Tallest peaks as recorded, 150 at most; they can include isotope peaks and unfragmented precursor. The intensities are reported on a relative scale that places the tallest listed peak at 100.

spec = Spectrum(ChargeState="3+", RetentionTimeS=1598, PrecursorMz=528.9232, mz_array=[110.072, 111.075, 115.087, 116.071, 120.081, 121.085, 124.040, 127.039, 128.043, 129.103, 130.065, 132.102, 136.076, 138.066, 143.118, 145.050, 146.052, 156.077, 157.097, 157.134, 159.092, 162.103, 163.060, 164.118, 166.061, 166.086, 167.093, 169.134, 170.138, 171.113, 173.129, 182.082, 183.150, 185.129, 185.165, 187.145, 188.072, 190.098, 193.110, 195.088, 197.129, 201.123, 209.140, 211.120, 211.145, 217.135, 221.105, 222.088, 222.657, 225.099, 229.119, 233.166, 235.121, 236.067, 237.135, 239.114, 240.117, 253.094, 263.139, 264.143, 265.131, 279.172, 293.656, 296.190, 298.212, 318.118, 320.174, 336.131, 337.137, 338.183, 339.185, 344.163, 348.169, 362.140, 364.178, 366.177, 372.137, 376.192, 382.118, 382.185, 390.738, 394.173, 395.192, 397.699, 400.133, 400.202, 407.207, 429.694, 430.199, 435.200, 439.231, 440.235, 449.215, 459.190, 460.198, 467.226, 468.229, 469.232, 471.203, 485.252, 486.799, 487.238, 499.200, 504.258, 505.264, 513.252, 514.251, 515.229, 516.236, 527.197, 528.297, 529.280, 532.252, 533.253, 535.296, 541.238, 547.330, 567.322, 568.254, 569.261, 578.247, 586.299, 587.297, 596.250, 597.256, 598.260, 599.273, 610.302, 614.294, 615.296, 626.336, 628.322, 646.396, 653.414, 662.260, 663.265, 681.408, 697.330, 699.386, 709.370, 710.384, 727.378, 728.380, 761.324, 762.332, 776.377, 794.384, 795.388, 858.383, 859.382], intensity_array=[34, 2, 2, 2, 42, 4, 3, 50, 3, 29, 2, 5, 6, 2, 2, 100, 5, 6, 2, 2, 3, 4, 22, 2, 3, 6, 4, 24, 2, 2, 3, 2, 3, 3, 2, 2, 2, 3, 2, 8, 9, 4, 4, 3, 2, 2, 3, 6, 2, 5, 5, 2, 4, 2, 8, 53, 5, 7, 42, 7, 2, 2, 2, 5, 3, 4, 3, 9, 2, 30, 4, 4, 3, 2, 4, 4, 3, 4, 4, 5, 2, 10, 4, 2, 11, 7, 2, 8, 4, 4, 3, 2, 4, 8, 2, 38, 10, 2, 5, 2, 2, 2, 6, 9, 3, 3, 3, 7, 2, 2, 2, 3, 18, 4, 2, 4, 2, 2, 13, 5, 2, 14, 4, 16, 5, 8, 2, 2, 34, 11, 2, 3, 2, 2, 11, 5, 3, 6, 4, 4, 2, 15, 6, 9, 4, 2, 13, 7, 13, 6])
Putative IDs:
  THVEFLPVM[+15.9949]DHPF (confidence 99%)
Mods: oxidation on M9
Monoisotopic mass: 1583.7443 Da
Intensity explained: 50%
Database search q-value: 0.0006
Organism: Nitrospira moscoviensis
Residues whose order the peaks leave open: T1-H2
Labelled peaks: 166.086 [y1]; 263.139 [y2]; 400.202 [y3]; 515.229 [y4]; 662.260 [y5]; 761.324 [y6]; 858.383 [y7]; 429.694 [y7 2+]; 239.114 [b2]; 338.183 [b3]; 467.226 [b4]; 614.294 [b5]; 727.378 [b6]; 382.185 [y3-H2O]; 598.260 [y5-CH4SO]; 697.330 [y6-CH4SO]; 794.384 [y7-CH4SO]; 397.699 [y7-CH4SO 2+]; 221.105 [b2-H2O]; 320.174 [b3-H2O]; 449.215 [b4-H2O]; 709.370 [b6-H2O]; 211.120 [a2]; 439.231 [a4]; 586.299 [a5]; 699.386 [a6]; 344.163 [int PVM[+15.9949]]; 348.169 [int HVE-H2O]; 362.140 [int VM[+15.9949]D]; 366.177 [int HVE]; 459.190 [int PVM[+15.9949]D]; 499.200 [int VM[+15.9949]DH]; 596.250 [int PVM[+15.9949]DH]; 110.072 [imm H]; 120.081 [imm F]; 111.075 [imm H isotope]; 121.085 [imm F isotope]; 240.117 [b2 isotope]; 264.143 [y2 isotope]; 339.185 [b3 isotope]; 430.199 [y7 2+ isotope]; 440.235 [a4 isotope]; 460.198 [int PVM[+15.9949]D isotope]; 468.229 [b4 isotope]; 469.232 [b4 2nd isotope]; 516.236 [y4 isotope]; 587.297 [a5 isotope]; 597.256 [int PVM[+15.9949]DH isotope]; 615.296 [b5 isotope]; 663.265 [y5 isotope]; 728.380 [b6 isotope]; 762.332 [y6 isotope]; 795.388 [y7-CH4SO isotope]; 859.382 [y7 isotope]

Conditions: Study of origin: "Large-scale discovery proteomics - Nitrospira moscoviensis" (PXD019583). The sample analysed here came from Nitrospira moscoviensis. Recorded for this sample: strain: M-1; genome: NZ_CP011801.1; material: cells; medium: NOB mineral salts medium with nitrite; setting: membrane bioreactor, steady state; extract: membrane protein fraction (DDM solubilised). Digested with chymotrypsin. Spectrometer: Q Exactive.